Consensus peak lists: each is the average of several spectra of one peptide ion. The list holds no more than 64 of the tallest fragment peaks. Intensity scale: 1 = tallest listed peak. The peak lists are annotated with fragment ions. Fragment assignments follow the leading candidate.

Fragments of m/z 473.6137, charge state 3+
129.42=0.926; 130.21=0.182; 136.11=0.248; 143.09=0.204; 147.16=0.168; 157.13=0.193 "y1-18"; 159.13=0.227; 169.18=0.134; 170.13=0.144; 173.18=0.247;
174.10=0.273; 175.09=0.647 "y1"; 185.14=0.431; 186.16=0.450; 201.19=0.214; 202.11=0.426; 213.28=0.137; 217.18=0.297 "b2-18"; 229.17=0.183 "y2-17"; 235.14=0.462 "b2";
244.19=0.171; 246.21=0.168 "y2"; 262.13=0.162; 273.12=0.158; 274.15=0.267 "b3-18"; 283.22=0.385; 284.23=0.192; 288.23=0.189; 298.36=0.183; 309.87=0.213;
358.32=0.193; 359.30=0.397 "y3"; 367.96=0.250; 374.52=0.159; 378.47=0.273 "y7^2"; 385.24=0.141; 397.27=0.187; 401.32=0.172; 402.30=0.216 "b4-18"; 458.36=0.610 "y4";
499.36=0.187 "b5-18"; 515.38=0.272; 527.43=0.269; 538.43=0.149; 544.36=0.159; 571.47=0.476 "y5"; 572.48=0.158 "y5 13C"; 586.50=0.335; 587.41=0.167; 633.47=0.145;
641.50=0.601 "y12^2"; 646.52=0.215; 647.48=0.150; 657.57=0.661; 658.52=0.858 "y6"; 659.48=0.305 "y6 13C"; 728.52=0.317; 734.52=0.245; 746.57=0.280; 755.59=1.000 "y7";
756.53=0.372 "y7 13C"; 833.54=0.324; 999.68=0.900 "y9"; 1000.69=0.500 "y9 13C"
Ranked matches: {"HPGKPFPSLVIAR": 0.99}
Calculated mass: 1417.8194 Da
Share of listed intensity explained: 46%

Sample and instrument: Material from Zea mays was analysed. The fragmentation method was HCD. Fragment tolerance: 0.5 m/z.